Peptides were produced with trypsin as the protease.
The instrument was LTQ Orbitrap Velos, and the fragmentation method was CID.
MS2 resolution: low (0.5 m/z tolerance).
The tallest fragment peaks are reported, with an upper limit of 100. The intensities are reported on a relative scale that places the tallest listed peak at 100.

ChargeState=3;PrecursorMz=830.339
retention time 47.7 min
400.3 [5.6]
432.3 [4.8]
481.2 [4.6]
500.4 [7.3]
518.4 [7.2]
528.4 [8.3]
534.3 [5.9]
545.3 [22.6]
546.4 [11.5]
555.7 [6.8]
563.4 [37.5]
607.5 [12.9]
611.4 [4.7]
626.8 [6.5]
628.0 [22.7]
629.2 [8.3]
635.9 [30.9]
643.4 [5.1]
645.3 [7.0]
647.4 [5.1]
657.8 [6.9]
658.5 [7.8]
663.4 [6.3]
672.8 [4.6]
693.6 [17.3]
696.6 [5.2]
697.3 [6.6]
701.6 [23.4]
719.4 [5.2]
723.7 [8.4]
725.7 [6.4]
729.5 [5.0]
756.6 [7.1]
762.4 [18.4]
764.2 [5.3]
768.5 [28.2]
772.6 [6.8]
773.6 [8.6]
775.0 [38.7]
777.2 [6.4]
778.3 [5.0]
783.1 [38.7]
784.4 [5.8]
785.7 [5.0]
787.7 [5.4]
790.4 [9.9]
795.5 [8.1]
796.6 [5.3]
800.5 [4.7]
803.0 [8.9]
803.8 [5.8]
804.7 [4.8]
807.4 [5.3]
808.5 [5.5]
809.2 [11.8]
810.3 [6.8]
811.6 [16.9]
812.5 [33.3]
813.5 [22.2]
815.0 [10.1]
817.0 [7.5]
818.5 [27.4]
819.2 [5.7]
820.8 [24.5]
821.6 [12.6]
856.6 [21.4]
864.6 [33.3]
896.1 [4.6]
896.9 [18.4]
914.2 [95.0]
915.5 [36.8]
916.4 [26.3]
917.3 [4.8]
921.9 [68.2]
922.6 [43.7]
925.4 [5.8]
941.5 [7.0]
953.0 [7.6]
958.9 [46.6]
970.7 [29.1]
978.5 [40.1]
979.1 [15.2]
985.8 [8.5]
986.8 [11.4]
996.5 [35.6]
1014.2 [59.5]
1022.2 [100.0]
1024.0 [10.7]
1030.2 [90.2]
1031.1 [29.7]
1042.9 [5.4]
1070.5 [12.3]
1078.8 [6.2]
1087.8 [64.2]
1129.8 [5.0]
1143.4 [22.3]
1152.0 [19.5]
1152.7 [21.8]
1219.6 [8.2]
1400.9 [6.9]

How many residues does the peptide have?
Residue count: 22.

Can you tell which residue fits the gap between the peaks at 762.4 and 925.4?
The difference is 163.0, which corresponds to tyrosine (Y), residue mass 163.1.

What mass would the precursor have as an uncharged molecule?
First m/z − 1.00728, then × 3: 2487.995 Da.

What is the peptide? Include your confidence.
{"GEEMSIDYYMGSPM(ox)ASEGHPER": "90%", "GEEMSIDYYM(ox)GSPMASEGHPER": "10%"}
These differ only in where the modification sits.

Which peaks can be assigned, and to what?
534.3 is b5; 607.5 is y11++; 635.9 is y12++; 647.4 is b6; 701.6 is y13++; 762.4 is b7; 768.5 is y20+++; 783.1 is y14++; 795.5 is b14-H2O++; 811.6 is y21+++ or y7; 864.6 is y15++; 921.9 is y16++; 925.4 is b8; 978.5 is y17++; 1022.2 is y18++; 1070.5 is b9-H2O; 1087.8 is y19++; 1152.0 is y20++; 1219.6 is b10

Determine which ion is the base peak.
m/z 1022.2, ion y18++, the last 18 residues (SIDYYMGSPMASEGHPER), charge 2+.